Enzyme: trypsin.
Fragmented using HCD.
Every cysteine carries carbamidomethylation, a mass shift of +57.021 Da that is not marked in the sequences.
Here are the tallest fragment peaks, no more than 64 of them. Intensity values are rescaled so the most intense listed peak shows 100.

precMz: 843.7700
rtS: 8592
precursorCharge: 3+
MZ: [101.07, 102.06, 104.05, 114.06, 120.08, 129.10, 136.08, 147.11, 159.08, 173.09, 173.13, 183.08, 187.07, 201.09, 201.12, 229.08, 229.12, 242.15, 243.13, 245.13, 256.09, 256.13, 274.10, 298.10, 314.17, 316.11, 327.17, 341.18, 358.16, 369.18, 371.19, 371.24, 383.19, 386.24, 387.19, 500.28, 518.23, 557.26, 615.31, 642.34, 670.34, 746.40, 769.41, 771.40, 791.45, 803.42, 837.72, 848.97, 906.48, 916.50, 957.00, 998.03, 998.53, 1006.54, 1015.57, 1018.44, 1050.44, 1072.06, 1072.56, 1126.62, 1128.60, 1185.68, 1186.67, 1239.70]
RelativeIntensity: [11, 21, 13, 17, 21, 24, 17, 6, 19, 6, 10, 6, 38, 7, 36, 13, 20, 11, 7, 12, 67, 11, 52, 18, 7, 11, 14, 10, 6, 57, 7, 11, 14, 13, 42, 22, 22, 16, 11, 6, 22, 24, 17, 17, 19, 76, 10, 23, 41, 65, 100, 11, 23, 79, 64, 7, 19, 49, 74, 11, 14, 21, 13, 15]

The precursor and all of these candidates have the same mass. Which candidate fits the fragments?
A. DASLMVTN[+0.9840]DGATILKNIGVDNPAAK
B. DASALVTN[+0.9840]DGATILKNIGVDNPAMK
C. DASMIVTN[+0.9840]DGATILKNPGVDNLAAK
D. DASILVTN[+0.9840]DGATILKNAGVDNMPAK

A, i.e. DASLMVTN[+0.9840]DGATILKNIGVDNPAAK. Matching the b and y ions to the spectrum gives 19 for A, 4 for B, 13 for C and 6 for D.

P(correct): 99%
What each peak is: y19++ at 957.00, y20++ at 1006.54, y21++ 13C at 1072.56, b3-H2O at 256.09, b4-H2O at 369.18, b3 at 274.10, y21++ at 1072.06, b4 at 387.19, y18++ at 906.48, b2 at 187.07, y2-NH3 at 201.12, y1-H2O at 129.10, y10 at 998.53, y17++ at 848.97, y5 at 500.28, b5 at 518.23, y16++ at 791.45, a2 at 159.08, y8 at 771.40, y12 at 1239.70, y22++ at 1128.60, y4 at 386.24, imm. M at 104.05, internal LM at 245.13, y20-NH3++ at 998.03, y11 at 1126.62, y6 at 615.31, y1 at 147.11, internal AT at 173.09